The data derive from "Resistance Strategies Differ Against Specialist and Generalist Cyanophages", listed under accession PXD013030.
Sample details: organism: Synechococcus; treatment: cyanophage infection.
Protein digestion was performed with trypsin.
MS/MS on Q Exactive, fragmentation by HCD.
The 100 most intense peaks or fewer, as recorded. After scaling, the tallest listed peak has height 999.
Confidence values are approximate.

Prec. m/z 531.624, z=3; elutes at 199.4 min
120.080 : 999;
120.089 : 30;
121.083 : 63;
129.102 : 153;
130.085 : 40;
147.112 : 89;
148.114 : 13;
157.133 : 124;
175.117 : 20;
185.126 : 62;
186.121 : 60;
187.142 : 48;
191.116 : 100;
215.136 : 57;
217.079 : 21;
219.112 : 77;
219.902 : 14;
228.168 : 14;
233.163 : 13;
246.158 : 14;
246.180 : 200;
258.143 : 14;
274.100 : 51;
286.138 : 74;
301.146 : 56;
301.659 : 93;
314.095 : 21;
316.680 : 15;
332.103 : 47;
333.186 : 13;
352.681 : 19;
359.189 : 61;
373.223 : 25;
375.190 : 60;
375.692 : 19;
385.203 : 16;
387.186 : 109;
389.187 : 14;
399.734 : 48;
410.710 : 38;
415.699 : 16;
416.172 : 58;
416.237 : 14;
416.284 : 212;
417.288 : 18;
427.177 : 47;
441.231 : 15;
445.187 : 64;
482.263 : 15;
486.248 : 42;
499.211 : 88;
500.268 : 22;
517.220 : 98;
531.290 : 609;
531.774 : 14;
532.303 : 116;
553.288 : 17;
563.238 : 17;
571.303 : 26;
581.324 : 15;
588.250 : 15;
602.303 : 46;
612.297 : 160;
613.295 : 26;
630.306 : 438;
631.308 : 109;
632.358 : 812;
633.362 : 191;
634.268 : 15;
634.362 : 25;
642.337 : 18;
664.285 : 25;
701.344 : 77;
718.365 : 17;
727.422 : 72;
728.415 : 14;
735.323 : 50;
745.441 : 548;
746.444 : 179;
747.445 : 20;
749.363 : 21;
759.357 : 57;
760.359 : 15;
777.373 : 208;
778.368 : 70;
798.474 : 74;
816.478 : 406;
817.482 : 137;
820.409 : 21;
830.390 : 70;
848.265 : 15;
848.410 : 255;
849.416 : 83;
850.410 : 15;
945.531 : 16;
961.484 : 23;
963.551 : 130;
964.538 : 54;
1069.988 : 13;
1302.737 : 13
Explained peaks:
ion	m/z
y1	147.112
y2	246.180
y4	416.284
y6	632.358
y6²⁺	316.680
y7	745.441
y7²⁺	373.223
y8	816.478
y9	963.551
b2	186.121
b3	301.146
b4	416.172
b5	517.220
b6	630.306
b7	777.373
b7²⁺	389.187
b8	848.410
b9	961.484
y1-H2O	129.102
y1-NH3	130.085
y2-H2O	228.168
y7-H2O	727.422
y7-NH3	728.415
y8-H2O	798.474
y8-H2O²⁺	399.734
y9-H2O	945.531
b5-H2O	499.211
b6-H2O	612.297
b7-H2O	759.357
b8-H2O	830.390
b8-H2O²⁺	415.699
a8	820.409
int. AL-CO	157.133
int. AL	185.126
int. TL-CO	187.142
int. FA-CO	191.116
int. TL	215.136
int. DT	217.079
int. FA	219.112
int. TDG	274.100
int. DGI	286.138
int. DGIV	385.203
int. LTDG	387.186
int. DDTL	445.187
F immonium	120.080
F immonium isotope	121.083
y1 isotope	148.114
y4 isotope	417.288
b6-H2O isotope	613.295
b6 isotope	631.308
y6 isotope	633.362
y6 2nd isotope	634.362
y7 isotope	746.444
y7 2nd isotope	747.445
b7-H2O isotope	760.359
y8 isotope	817.482
b8 isotope	849.416
Proposed sequence: GKDDTLFALTDGIVK, probability 99%
PTMs: none; Formula: C71H117N17O24; Intensity explained: 79%; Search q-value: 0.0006; Neutral mass: 1591.850 Da; Residues the ladder does not order: G1-K2, T10-D11, G12-I13